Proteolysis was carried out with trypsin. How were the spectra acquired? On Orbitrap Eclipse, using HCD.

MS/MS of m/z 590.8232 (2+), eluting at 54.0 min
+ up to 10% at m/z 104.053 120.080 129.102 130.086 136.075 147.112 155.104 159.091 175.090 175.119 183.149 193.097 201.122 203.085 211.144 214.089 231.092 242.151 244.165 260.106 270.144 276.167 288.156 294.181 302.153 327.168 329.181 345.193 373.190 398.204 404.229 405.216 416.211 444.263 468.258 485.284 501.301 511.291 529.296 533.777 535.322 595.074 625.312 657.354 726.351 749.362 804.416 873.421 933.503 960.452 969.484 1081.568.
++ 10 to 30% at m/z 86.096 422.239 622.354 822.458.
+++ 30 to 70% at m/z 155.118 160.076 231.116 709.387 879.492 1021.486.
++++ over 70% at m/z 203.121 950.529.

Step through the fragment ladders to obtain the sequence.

Charge 2+ and m/z 590.8232 put the neutral mass of the precursor at 1179.632 Da.

Reading from the C-terminal end, the y series starts at water plus a proton (19.018):
y1 147.112: +128.094 = K
y2 294.181: +147.069 = F
y3 422.239: +128.058 = Q
y4 535.322: +113.083 = L/I
y5 622.354: +87.032 = S
y6 709.387: +87.033 = S
y8 879.492: +170.105 = tentatively A + V, or G + L/I, order unknown
y9 950.529: +71.037 = A
y10 1081.568: +131.039 = M
What is left from the last y ion to MH+: 99.07 = V

b-ion series, N-terminus onward, starting at 1.007 (a proton):
b2 231.116: +230.109 = tentatively E + T, or M + V, order unknown
b3 302.153: +71.037 = A

Putting the steps together: VMA[170.105 Da]SSLQFK. This is not a full sequence. Each L may be isoleucine.

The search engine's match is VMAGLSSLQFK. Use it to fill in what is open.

GL weighs 170.106, for the gap of 170.105.
Its calculated mass is 1179.632 Da, and the precursor gives 1179.632.

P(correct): 99%
Matched peaks: y1 = 147.11, y2 = 294.18, y3 = 422.24, y4 = 535.32, y5 = 622.35, y6 = 709.39, y8 = 879.49, y9 = 950.53, y10 = 1081.57, b2 = 231.12, b3 = 302.15, y1-H2O = 129.10, y1-NH3 = 130.09, y3-H2O = 404.23, y3-NH3 = 405.22, y9-NH3 = 933.50, a2 = 203.12, internal-MA-CO = 175.09, internal-LS = 201.12, internal-MA = 203.09, internal-LQ = 242.15, internal-MAG = 260.11, internal-LSS-H2O = 270.14, internal-LSS = 288.16, internal-SLQ = 329.18, internal-MAGL = 373.19, internal-SSLQ = 416.21, immonium L/I = 86.10, immonium M = 104.05, immonium F = 120.08